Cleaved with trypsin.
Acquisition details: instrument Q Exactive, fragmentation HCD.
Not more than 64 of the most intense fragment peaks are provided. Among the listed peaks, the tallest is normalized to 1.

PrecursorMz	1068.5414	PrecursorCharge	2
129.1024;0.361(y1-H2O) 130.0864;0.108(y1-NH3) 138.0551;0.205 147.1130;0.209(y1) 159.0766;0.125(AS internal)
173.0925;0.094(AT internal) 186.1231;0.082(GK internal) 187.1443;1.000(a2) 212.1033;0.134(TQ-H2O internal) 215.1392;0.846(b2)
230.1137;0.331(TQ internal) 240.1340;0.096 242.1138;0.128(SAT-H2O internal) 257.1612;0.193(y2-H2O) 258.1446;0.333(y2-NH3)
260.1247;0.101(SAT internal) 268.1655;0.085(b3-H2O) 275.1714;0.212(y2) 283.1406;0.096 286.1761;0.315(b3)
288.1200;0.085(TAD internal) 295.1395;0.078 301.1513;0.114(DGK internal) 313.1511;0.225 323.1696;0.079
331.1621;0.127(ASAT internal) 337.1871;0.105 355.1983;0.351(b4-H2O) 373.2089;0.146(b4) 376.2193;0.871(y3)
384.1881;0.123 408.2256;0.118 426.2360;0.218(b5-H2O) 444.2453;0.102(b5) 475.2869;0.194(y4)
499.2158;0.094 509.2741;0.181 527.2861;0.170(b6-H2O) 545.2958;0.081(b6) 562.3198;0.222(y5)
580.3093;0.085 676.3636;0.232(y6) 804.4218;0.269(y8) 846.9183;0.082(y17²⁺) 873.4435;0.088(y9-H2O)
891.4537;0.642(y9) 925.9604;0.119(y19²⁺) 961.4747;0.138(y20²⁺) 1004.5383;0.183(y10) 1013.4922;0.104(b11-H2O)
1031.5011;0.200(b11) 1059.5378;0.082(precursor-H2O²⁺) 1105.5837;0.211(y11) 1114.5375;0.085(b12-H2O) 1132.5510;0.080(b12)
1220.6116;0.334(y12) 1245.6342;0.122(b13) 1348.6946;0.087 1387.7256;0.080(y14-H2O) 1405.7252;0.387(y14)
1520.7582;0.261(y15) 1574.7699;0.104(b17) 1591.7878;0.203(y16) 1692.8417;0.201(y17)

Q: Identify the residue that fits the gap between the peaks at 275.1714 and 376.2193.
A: With a residue mass of 101.0477, threonine (T) matches the gap of 101.0479.

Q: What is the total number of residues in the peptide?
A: Residue count: 22.

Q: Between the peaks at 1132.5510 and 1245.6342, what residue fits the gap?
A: The spacing comes out at 113.0832. That corresponds to leucine or isoleucine (L/I), residue mass 113.0841.

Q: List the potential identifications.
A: TLASATADGKDTISGANSVTQK (prob. 99%)

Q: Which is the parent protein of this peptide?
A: Methyl-accepting chemotaxis protein (TDE_0619, Q73Q25), residues 469 to 490.